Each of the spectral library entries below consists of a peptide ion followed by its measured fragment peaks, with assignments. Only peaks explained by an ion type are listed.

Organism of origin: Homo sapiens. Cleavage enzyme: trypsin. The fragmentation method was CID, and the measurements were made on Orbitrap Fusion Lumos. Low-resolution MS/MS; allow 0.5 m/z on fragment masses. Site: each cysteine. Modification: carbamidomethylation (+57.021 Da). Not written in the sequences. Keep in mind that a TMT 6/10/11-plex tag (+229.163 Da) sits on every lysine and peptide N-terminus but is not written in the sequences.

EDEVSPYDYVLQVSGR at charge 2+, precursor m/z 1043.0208
359.20;5 "b1",
418.27;3 "y4",
474.25;43 "b2",
546.32;4 "y5",
575.27;10 "a3",
603.32;39 "b3",
659.35;10 "y6",
674.34;10 "a4",
702.31;36 "b4",
758.39;4 "y7",
761.49;6 "a5",
771.40;13 "b5-H2O",
789.42;43 "b5",
921.52;100 "y8",
922.68;6 "y8 M+1",
1019.45;4 "y9-NH3",
1021.57;8 "a7",
1034.01;11 "parent-H2O^2",
1146.45;4 "b8-H2O",
1164.52;94 "b8",
1165.60;4 "b8 M+1",
1296.62;68 "y11",
1297.57;5 "y11 M+1",
1327.54;10 "b9",
1365.66;6 "y12-H2O",
1366.50;3 "y12-H2O M+1",
1383.61;63 "y12",
1384.62;6 "y12 M+1",
1426.64;17 "b10",
1482.74;27 "y13",
1539.68;11 "b11",
1593.75;11 "y14-H2O",
1611.75;40 "y14",
1612.76;4 "y14 M+1",
1667.70;11 "b12",
1708.77;3 "y15-H2O",
1726.68;13 "y15",
1766.77;5 "b13"
Assignment confidence: 0.99

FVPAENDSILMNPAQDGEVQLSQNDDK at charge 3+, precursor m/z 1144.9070
476.24;24 "b2",
658.57;17 "b10^2",
720.36;24 "y4",
721.35;12 "y4 M+1",
831.40;10 "y5-NH3",
848.43;18 "y5",
849.47;12 "y5 M+1",
853.41;13 "y13^2",
929.09;22 "b15^2",
935.50;100 "y6",
994.25;63 "y16^2",
1048.58;48 "y7",
1049.56;30 "y7 M+1",
1089.51;11 "b8",
1116.30;36 "y18^2",
1159.53;18 "y8-NH3",
1160.54;12 "y8-NH3 M+1",
1176.55;53 "y8",
1177.62;46 "y8 M+1",
1202.54;75 "b9",
1203.57;72 "b9 M+1",
1249.94;75 "b21^2",
1275.64;33 "y9",
1276.67;30 "y9 M+1",
1315.67;24 "b10",
1446.74;54 "b11",
1461.68;16 "y11",
1462.67;18 "b25-H2O^2",
1560.73;73 "b12",
1576.70;15 "y12",
1577.71;16 "y12 M+1",
1856.86;13 "b15",
1872.87;11 "y15",
1873.82;15 "y15 M+1"
Assignment confidence: 0.99

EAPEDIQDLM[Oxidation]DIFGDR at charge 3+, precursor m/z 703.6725
347.15;47 "y3",
430.21;24 "b2",
494.17;100 "y4",
495.17;33 "y4 M+1",
549.35;18 "y9^2",
564.41;35 "b8^2",
607.39;17 "y5",
613.15;28 "y10^2",
621.18;50 "b9^2",
656.20;16 "b4",
722.35;26 "y6",
771.44;60 "b5",
772.40;31 "b5 M+1",
869.37;27 "y7",
884.49;40 "b6",
1012.44;22 "b7",
1097.48;25 "y9",
1127.56;19 "b8"
Assignment confidence: 0.99